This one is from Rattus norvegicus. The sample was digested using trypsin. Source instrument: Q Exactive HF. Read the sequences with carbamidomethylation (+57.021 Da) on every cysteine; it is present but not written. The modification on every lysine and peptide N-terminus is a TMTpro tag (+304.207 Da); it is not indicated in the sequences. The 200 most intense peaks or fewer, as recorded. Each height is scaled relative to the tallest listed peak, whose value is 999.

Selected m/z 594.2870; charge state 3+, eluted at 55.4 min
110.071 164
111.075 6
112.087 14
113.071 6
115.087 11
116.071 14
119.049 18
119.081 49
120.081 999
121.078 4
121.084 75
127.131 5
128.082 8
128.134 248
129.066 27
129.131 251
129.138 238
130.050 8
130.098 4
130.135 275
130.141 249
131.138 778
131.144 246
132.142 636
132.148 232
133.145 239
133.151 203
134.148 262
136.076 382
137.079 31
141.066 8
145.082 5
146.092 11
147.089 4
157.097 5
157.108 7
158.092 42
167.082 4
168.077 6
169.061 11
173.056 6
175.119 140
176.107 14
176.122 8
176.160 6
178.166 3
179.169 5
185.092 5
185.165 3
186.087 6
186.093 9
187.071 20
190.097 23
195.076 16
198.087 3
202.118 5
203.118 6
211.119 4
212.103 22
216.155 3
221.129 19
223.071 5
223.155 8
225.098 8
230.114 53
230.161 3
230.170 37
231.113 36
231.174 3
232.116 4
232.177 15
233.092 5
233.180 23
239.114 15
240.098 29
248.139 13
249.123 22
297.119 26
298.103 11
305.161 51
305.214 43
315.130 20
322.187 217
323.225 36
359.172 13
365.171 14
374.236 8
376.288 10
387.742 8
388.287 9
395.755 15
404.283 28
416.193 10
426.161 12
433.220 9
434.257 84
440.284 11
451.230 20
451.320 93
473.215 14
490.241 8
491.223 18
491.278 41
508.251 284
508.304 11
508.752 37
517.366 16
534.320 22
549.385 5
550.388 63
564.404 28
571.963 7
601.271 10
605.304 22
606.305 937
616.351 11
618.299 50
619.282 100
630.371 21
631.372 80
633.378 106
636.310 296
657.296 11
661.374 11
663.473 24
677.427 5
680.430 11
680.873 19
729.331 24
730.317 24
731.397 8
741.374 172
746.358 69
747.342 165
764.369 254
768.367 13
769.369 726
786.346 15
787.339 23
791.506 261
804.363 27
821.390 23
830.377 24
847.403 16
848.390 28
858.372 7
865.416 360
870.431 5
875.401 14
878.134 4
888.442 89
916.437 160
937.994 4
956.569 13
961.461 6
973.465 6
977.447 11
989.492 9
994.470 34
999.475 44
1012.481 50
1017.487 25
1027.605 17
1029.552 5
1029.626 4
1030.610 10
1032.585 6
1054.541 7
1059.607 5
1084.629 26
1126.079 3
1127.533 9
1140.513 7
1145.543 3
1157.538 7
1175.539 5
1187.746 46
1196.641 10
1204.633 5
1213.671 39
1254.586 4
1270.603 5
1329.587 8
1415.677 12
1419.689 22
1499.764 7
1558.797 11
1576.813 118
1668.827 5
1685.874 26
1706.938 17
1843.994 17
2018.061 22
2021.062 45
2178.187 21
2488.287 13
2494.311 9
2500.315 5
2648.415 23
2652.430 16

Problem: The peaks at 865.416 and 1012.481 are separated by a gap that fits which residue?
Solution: For a gap of 147.065, the match is phenylalanine (F), with residue mass 147.068.

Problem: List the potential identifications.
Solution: EGDYFTQQGEFR
Conf.: confident

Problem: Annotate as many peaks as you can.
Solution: 112.087 R-NH3 immonium, 120.081 F immonium, 121.084 F immonium M+1, 127.131 tag reporter, 128.134 tag reporter, 129.131 tag reporter, 129.138 tag reporter, 130.135 tag reporter, 130.141 tag reporter, 131.138 tag reporter, 131.144 tag reporter, 132.142 tag reporter, 132.148 tag reporter, 133.145 tag reporter, 133.151 tag reporter, 134.148 tag reporter, 136.076 Y immonium, 137.079 Y immonium M+1, 157.108 y1-H2O, 158.092 y1-NH3, 169.061 int. GE-H2O, 173.056 int. GD, 175.119 y1, 176.122 y1 M+1, 186.087 int. QG, 187.071 int. GE, 202.118 int. TQ-CO, 212.103 int. TQ-H2O, 221.129 int. FT-CO, 230.114 int. TQ, 231.113 int. FT-H2O, 232.116 int. FT-H2O M+1, 249.123 int. FT, 297.119 int. QGE-H2O, 305.161 y2-NH3, 305.214 intact tag, 315.130 int. QGE, 322.187 y2, 433.220 y3-H2O, 434.257 b1, 451.230 y3, 490.241 y4-H2O, 491.223 y4-NH3, 491.278 b2, 508.251 y4, 606.305 b3, 618.299 y5-H2O, 619.282 y5-NH3, 636.310 y5, 741.374 a4, 746.358 y6-H2O, 747.342 y6-NH3, 764.369 y6, 769.369 b4, 847.403 y7-H2O, 848.390 y7-NH3, 865.416 y7, 888.442 a5, 916.437 b5, 989.492 a6, 994.470 y8-H2O, 999.475 b6-H2O, 1012.481 y8, 1017.487 b6, 1127.533 b7-H2O, 1145.543 b7, 1157.538 y9-H2O, 1175.539 y9, 1329.587 y11-H2O

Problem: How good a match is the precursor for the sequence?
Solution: Against the calculated m/z of 594.2869, the error is +0.2 ppm.

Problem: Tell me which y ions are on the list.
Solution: y1, y2, y3, y4, y5, y6, y7, y8 and y9.

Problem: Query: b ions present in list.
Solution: b1, b2, b3, b4, b5, b6 and b7.

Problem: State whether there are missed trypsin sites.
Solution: Missed cleavages: none.